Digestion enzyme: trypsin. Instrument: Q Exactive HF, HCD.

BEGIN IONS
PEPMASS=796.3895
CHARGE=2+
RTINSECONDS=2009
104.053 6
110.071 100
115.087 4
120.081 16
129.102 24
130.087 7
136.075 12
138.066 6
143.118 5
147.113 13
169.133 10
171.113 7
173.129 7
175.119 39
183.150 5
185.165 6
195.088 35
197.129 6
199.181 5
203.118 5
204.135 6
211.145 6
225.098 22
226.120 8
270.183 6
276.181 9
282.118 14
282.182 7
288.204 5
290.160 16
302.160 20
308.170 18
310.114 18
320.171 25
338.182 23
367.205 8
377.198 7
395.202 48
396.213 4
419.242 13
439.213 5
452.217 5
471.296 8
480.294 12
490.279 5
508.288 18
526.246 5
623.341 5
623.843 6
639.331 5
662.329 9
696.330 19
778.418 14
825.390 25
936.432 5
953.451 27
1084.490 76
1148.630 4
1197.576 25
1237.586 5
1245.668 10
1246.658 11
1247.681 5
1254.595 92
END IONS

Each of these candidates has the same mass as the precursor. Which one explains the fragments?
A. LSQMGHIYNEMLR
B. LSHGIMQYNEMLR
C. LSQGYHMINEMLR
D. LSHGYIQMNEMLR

B, that is, LSHGIMQYNEMLR. For the b and y ions, the match counts are 6 for A, 15 for B, 5 for C and 9 for D.

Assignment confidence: 0.99
Peaks accounted for: y1+ 175.119 | y2+ 288.204 | y3+ 419.242 | y5+ 662.329 | y6+ 825.390 | y7+ 953.451 | y8+ 1084.490 | y9+ 1197.576 | y10+ 1254.595 | y11++ 696.330 | b3+ 338.182 | b4+ 395.202 | b5+ 508.288 | b6+ 639.331 | b6++ 320.171 | y7-NH3+ 936.432 | b4-H2O+ 377.198 | b5-H2O+ 490.279 | a2+ 173.129 | a5+ 480.294 | int. GI-CO 143.118 | int. GI 171.113 | int. HG 195.088 | int. SH 225.098 | int. SHG 282.118 | int. HGI 308.170 | int. HGIM 439.213 | immonium M 104.053 | immonium H 110.071 | immonium Y 136.075